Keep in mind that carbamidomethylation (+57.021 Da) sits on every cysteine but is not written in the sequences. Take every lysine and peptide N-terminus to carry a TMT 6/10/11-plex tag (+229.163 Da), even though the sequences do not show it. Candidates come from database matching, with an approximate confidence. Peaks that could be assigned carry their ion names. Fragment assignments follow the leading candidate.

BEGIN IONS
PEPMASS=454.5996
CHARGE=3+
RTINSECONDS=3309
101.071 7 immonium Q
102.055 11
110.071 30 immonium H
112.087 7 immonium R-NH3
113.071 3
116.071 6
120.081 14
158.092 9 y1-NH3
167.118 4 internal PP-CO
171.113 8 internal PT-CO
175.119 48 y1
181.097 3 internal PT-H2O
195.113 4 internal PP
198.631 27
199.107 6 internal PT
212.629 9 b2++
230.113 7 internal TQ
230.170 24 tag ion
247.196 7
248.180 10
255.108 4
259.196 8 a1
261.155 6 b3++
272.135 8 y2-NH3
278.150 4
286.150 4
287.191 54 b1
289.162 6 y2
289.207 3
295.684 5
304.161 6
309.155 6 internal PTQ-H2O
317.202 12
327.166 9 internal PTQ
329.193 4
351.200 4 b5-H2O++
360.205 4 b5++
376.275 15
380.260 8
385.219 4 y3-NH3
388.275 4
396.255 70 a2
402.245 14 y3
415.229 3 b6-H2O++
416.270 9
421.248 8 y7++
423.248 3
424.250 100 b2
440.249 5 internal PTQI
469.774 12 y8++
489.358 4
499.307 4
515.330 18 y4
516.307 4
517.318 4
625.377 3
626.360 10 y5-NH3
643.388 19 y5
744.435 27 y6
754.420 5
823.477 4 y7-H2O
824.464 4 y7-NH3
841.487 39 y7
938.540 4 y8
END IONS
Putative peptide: GHPPTQILNR [confident]
Modifications: only the fixed ones
Formula: C57[13C]4H101N18[15N]O16
Precursor error: -0.6 ppm
Backbone bonds with an ion: 9 of 9
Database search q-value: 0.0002
Taxon: Mus musculus
Neutral mass: 1360.777 Da
Order taken from the database: none

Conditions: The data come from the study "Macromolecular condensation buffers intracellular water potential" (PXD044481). The sample was taken from Mus musculus. The sample: material: primary lung fibroblasts; tmt channels: control, hypoosmotic, hyperosmotic, low temperature, high temperature (duplicates) mixed in one run. Digestion: trypsin. Spectra were recorded on Q Exactive using HCD fragmentation.